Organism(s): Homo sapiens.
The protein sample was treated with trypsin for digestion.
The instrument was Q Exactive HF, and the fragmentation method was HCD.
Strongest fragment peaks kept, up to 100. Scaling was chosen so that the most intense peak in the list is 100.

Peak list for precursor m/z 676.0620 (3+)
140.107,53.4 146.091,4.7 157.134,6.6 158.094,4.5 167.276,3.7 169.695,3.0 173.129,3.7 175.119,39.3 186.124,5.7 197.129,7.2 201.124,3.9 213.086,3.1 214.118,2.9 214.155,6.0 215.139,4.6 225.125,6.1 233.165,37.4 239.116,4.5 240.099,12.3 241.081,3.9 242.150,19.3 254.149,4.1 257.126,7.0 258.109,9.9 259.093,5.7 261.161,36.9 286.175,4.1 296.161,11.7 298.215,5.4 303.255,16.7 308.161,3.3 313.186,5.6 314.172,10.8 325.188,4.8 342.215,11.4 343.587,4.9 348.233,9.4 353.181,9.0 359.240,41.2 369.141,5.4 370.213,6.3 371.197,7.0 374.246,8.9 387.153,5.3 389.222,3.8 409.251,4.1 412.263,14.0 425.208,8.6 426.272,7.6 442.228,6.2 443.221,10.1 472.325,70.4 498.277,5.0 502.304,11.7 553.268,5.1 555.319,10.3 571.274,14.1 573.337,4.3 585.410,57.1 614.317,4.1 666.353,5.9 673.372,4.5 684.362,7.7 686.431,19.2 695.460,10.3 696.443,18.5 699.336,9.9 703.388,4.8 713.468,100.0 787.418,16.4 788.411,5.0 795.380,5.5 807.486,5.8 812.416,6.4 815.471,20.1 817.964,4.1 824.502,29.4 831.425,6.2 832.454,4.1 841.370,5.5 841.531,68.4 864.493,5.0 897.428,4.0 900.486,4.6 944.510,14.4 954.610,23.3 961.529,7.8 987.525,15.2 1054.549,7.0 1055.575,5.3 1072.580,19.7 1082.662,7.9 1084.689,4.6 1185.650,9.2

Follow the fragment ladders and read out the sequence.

The 3+ precursor ion, m/z 676.0620, has neutral mass 2025.164 Da.

y series, read from the C-terminus, starting from water plus a proton (19.018):
y1 175.119: +156.101 = R
y? 359.240: +184.121 = a gap consistent with A + L/I
y? 472.325: +113.085 = L/I
y? 585.410: +113.085 = L/I
y? 713.468: +128.058 = Q
y? 841.531: +128.063 = Q
y? 954.610: +113.079 = L/I
y? 1082.662: +128.052 = Q
Gap from the last y ion to MH+: 943.51 = a gap, not read here

b series, N-terminal residue first, counted from a proton (1.007):
b2 261.161: +260.154 = a gap consistent with F + L/I
b3 374.246: +113.085 = L/I
b4 502.304: +128.058 = Q
b? 686.431: +184.127 = a gap consistent with A + L/I
b? 815.471: +129.040 = E
b? 944.510: +129.039 = E
b? 1072.580: +128.070 = Q
b? 1185.650: +113.070 = L/I

Result: (260.154 Da)LQ(184.127 Da)EEQLQQLL(184.121 Da)R, incomplete where a mass is shown. L is written for L/I.

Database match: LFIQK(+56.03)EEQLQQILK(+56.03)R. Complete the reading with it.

LF weighs 260.152, for the gap of 260.154.
K(+56.03) weighs 184.121, for the gap of 184.127.
K(+56.03) weighs 184.121, for the gap of 184.121.
Whole peptide: calculated 2025.162 Da, measured 2025.164.

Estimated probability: 90%
Ion assignments: 175.12: y(1); 359.24: y(2); 472.33: y(3); 585.41: y(4); 713.47: y(5); 841.53: y(6); 954.61: y(7); 1082.66: y(8); 261.16: b(2); 374.25: b(3); 502.30: b(4); 686.43: b(5); 815.47: b(6); 944.51: b(7); 1072.58: b(8); 1185.65: b(9); 158.09: y(1)-17; 342.22: y(2)-17; 696.44: y(5)-17; 824.50: y(6)-17; 817.96: y(12)-18^2+; 1054.55: b(8)-18; 233.17: a(2); 214.16: IQ-28 internal; 240.10: EQ-18 internal; 241.08: EE-18 internal; 242.15: IQ internal; 257.13: QQ internal; 258.11: EQ internal; 259.09: EE internal; 286.18: K(+56.03)E-28 internal; 296.16: K(+56.03)E-18 internal; 298.22: LK(+56.03) internal; 313.19: QK(+56.03) internal; 314.17: K(+56.03)E internal; 369.14: EEQ-18 internal; 387.15: EEQ internal; 389.22: FIQ internal; 426.27: IQK(+56.03) internal; 442.23: QK(+56.03)E internal; 555.32: IQK(+56.03)E internal; 571.27: QK(+56.03)EE internal; 573.34: FIQK(+56.03) internal